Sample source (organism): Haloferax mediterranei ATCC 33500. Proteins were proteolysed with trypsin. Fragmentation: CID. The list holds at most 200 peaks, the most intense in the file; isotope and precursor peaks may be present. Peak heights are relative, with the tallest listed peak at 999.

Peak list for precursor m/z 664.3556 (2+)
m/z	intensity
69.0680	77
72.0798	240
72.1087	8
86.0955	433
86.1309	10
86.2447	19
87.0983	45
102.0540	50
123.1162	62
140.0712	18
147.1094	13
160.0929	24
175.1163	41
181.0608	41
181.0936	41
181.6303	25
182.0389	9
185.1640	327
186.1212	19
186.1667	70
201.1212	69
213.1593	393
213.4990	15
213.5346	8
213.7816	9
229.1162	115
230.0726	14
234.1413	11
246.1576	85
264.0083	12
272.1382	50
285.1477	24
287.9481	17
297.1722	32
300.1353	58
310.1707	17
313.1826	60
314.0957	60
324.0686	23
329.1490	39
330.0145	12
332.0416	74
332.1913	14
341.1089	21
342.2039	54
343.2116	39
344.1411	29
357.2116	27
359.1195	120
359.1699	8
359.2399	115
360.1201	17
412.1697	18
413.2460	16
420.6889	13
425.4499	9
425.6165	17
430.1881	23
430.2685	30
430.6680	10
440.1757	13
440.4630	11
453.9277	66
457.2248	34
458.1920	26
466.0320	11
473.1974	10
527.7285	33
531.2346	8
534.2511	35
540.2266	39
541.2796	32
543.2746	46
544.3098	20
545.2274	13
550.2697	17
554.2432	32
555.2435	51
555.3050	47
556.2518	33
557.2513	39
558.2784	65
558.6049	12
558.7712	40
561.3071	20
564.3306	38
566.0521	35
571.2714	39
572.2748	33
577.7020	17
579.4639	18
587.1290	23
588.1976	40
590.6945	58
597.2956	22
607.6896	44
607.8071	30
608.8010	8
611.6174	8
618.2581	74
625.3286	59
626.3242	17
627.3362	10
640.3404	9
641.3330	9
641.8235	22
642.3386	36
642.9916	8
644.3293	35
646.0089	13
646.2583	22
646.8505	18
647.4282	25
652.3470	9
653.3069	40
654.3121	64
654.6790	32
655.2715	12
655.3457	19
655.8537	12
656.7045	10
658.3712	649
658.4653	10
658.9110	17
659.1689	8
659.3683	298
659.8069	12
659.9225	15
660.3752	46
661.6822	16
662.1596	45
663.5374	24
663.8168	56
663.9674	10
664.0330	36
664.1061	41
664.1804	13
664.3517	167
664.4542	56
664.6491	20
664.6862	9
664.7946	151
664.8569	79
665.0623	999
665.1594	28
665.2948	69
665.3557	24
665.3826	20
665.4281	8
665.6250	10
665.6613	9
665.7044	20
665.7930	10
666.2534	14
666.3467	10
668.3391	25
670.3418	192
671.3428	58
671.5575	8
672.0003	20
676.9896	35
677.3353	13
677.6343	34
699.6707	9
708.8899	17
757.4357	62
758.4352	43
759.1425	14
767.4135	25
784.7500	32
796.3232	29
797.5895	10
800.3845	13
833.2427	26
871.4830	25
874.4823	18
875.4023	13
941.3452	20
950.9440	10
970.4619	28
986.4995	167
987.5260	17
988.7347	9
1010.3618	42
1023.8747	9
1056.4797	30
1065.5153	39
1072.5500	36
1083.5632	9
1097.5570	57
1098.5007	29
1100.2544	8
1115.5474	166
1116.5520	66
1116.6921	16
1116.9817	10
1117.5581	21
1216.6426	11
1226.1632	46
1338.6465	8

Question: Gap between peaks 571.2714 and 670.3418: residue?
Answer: The step is 99.0704; valine (V) has residue mass 99.0684 and matches it.

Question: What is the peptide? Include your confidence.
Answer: IVEDNVPMAIAR
Confidence: 99%
Alternatives: none

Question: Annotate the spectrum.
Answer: 175.1163 = y1; 246.1576 = y2; 359.2399 = y3; 430.2685 = y4; 561.3071 = y5; 658.3712 = y6; 757.4357 = y7; 871.4830 = y8; 986.4995 = y9; 1115.5474 = y10; 558.2784 = y10++; 607.8071 = y11++; 213.1593 = b2; 342.2039 = b3; 457.2248 = b4; 571.2714 = b5; 670.3418 = b6; 413.2460 = y4-NH3; 641.3330 = y6-NH3; 1097.5570 = y10-H2O; 554.2432 = b5-NH3; 653.3069 = b6-NH3; 1065.5153 = b10-NH3; 185.1640 = a2; 543.2746 = a5; 655.3457 = p-H2O++; 664.3517 = p++; 201.1212 = VE-CO internal; 229.1162 = VE internal; 300.1353 = PMA internal; 341.1089 = EDN-H2O internal; 359.1195 = EDN internal; 72.0798 = V immonium; 86.0955 = L/I immonium; 102.0540 = E immonium; 87.0983 = L/I immonium M+1; 186.1667 = a2 M+1; 360.1201 = EDN internal M+1; 671.3428 = b6 M+1; 758.4352 = y7 M+1; 1116.5520 = y10 M+1; 1117.5581 = y10 M+2

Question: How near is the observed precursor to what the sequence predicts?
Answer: The deviation from the calculated m/z of 664.3556 is +0.1 ppm.